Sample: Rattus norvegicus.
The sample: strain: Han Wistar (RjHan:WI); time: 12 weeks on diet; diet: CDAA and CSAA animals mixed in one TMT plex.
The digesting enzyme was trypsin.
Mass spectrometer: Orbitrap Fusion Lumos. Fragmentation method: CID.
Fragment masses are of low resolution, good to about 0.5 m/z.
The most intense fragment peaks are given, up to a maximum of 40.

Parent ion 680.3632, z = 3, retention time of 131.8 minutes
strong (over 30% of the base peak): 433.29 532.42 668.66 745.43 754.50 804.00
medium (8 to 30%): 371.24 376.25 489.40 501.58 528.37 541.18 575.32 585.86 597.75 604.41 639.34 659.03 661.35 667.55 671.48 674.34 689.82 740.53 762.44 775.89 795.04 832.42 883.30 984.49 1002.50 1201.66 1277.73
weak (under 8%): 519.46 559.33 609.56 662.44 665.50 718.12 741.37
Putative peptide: [TMT6plex]-LTDNSNQFQTEVGK[TMT6plex]
Reliability: confident, 99%
Molecular formula: C82[13C]8H145N21[15N]2O30; Precursor mass error: -2.9 ppm; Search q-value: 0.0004; From protein: Integrin beta (Itgb2, A0A9K3Y824); Protein positions: 210-223; Species: Rattus norvegicus; Precursor neutral mass: 2038.068 Da; Order taken from the database: L1-D3, N4-Q7
What each peak is: y(1) = 376.25; y(2) = 433.29; y(3) = 532.42; y(4) = 661.35; y(5) = 762.44; y(7)^2 = 519.46; b(3) = 559.33; b(7) = 1002.50; b(7)^2 = 501.58; b(8)^2 = 575.32; b(9) = 1277.73; b(9)^2 = 639.34; b(10)^2 = 689.82; b(11)^2 = 754.50; b(12)^2 = 804.00; b(13)^2 = 832.42; b(3)-H2O = 541.18; b(7)-H2O = 984.49; b(12)-H2O^2 = 795.04; b(11)-H2O^2 or y(5)-NH3 = 745.43; precursor-H2O^3 = 674.34